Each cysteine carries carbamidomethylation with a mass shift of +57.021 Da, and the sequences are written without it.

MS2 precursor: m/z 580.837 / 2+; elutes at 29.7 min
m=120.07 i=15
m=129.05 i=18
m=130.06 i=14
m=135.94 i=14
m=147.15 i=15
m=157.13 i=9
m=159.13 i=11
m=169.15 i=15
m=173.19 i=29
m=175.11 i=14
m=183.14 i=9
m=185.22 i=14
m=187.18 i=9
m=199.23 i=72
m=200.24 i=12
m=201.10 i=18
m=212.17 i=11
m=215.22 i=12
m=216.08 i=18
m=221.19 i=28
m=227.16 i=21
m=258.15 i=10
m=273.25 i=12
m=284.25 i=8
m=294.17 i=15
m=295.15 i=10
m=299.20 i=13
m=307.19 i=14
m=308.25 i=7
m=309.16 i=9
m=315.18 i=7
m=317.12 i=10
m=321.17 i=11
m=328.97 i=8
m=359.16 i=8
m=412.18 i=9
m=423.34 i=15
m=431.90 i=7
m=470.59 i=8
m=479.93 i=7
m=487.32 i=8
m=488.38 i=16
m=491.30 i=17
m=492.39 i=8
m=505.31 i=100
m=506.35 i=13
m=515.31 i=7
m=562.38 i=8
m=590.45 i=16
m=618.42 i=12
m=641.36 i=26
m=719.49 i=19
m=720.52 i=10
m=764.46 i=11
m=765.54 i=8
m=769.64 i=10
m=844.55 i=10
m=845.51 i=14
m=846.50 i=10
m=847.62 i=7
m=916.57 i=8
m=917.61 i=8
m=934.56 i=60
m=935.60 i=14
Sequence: IISQTIPNFK, probability 99%
Intensity explained: 38%
Precursor neutral mass: 1159.659 Da
Residues the ladder does not order: S3-Q4, P7-N8
Peak annotations:
m=120.07 i=15 imm. F
m=129.05 i=18 ?
m=130.06 i=14 ?
m=135.94 i=14 ?
m=147.15 i=15 y1
m=157.13 i=9 ?
m=159.13 i=11 ?
m=169.15 i=15 ?
m=173.19 i=29 ?
m=175.11 i=14 ?
m=183.14 i=9 ?
m=185.22 i=14 ?
m=187.18 i=9 ?
m=199.23 i=72 a2
m=200.24 i=12 ?
m=201.10 i=18 ?
m=212.17 i=11 ?
m=215.22 i=12 ?
m=216.08 i=18 ?
m=221.19 i=28 ?
m=227.16 i=21 b2
m=258.15 i=10 ?
m=273.25 i=12 ?
m=284.25 i=8 ?
m=294.17 i=15 y2
m=295.15 i=10 ?
m=299.20 i=13 ?
m=307.19 i=14 ?
m=308.25 i=7 ?
m=309.16 i=9 ?
m=315.18 i=7 ?
m=317.12 i=10 ?
m=321.17 i=11 ?
m=328.97 i=8 ?
m=359.16 i=8 ?
m=412.18 i=9 ?
m=423.34 i=15 ?
m=431.90 i=7 ?
m=470.59 i=8 ?
m=479.93 i=7 ?
m=487.32 i=8 y4-H2O
m=488.38 i=16 ?
m=491.30 i=17 ?
m=492.39 i=8 ?
m=505.31 i=100 y4
m=506.35 i=13 y4+i
m=515.31 i=7 ?
m=562.38 i=8 ?
m=590.45 i=16 ?
m=618.42 i=12 y5
m=641.36 i=26 ?
m=719.49 i=19 y6
m=720.52 i=10 y6+i
m=764.46 i=11 ?
m=765.54 i=8 ?
m=769.64 i=10 ?
m=844.55 i=10 ?
m=845.51 i=14 ?
m=846.50 i=10 ?
m=847.62 i=7 ?
m=916.57 i=8 y8-H2O
m=917.61 i=8 ?
m=934.56 i=60 y8
m=935.60 i=14 y8+i

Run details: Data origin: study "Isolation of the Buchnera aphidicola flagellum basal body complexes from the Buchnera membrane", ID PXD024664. Biological source: Buchnera aphidicola str. APS (Acyrthosiphon pisum). The peptides come from proteins digested with trypsin. The instrument in this experiment was Orbitrap Fusion. Fragment tolerance: 0.5 m/z.